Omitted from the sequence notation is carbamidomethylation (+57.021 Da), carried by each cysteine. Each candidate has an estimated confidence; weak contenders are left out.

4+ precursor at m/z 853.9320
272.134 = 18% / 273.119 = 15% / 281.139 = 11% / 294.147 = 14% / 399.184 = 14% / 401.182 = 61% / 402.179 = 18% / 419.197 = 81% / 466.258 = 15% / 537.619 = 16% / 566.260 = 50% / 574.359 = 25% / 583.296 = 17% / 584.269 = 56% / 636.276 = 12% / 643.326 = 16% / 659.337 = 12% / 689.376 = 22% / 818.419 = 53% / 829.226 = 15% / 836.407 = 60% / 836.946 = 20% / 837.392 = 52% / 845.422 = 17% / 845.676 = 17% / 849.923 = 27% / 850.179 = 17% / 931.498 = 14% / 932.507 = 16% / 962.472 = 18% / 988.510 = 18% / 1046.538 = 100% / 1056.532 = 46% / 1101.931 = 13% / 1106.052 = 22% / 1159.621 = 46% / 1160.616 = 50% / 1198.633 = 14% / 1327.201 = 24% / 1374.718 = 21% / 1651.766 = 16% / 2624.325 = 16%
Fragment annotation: y5 (574.359), y6 (689.376), y7 (818.419), y8 (931.498), y8^2+ (466.258), y9 (1046.538), y10 (1159.621), y12 (1374.718), y19^2+ (1056.532), y20^2+ (1106.052), b4-NH3 (399.184), b6-NH3 (584.269), int(SNA) (273.119), y8 M+1 (932.507), y10 M+1 (1160.616)
Candidates: {"QTVSNACGTVAIVHSIANNTSQLDLEDGELKK": "90%"}
Modifications: only the fixed ones; Elemental formula: C142H238N42O53S; Theoretical neutral mass: 3411.6940 Da; Precursor mass error: +1.4 ppm; From protein: Ubiquitin carboxyl-terminal hydrolase (NEMVEDRAFT_v1g107252, A7S784); Location: 86-117; Protein's organism: Nematostella vectensis; Measured neutral mass: 3411.699 Da

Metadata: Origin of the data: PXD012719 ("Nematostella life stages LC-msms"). organism=Nematostella vectensis. Enzymatic digestion was performed using trypsin. Instrument: Q Exactive; fragmentation: HCD.